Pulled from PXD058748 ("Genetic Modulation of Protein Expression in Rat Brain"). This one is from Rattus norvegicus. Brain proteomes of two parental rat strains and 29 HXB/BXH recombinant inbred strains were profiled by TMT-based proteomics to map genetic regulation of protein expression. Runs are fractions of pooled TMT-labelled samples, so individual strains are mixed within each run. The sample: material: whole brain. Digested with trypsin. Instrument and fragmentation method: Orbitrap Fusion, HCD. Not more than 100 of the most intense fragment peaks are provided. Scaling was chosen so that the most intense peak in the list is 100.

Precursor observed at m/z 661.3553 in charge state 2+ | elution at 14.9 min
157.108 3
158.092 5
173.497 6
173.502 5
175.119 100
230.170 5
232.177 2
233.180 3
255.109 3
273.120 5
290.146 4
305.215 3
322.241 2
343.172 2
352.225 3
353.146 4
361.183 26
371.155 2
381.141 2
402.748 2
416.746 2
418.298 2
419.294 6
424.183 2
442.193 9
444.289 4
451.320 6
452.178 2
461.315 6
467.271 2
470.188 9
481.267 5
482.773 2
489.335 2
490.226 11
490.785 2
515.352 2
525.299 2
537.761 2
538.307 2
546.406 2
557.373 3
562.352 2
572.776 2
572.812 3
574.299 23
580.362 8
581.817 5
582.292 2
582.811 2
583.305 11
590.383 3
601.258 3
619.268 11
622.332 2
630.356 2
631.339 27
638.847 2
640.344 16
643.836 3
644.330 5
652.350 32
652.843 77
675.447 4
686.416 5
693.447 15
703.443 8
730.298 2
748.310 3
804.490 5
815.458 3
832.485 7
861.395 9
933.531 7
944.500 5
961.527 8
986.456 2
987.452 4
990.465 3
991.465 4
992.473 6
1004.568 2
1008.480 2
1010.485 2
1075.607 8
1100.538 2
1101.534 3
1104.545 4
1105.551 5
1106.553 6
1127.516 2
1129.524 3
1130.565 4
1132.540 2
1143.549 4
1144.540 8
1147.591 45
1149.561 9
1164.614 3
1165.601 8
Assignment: [+304.2071]-RLEEEADR
Assignment confidence: 0.99
Mods: a TMTpro tag on the N-terminus; Formula: C48[13C]7H93N15[15N]2O20; Mass error: +0.2 ppm; Bonds covered: 7 of 7; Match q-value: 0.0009
What each peak is: y(1)-H2O at 157.108 | y(1)-NH3 at 158.092 | y(1) at 175.119 | y(2)-NH3 at 273.120 | y(2) at 290.146 | cleaved tag at 305.215 | y(3)-H2O at 343.172 | y(3) at 361.183 | b(4)++ at 416.746 | b(1) at 461.315 | b(5)++ at 481.267 | y(4) at 490.226 | a(2) at 546.406 | b(2)-NH3 at 557.373 | b(7)++ at 574.299 | y(5)-H2O at 601.258 | y(5) at 619.268 | p-H2O++ at 652.350 | p-NH3++ at 652.843 | a(3) at 675.447 | b(3)-NH3 at 686.416 | b(3) at 703.443 | y(6)-H2O at 730.298 | y(6) at 748.310 | a(4) at 804.490 | b(4)-NH3 at 815.458 | b(4) at 832.485 | y(7) at 861.395 | a(5) at 933.531 | b(5)-NH3 at 944.500 | b(5) at 961.527 | b(7)-NH3 at 1130.565 | b(7) at 1147.591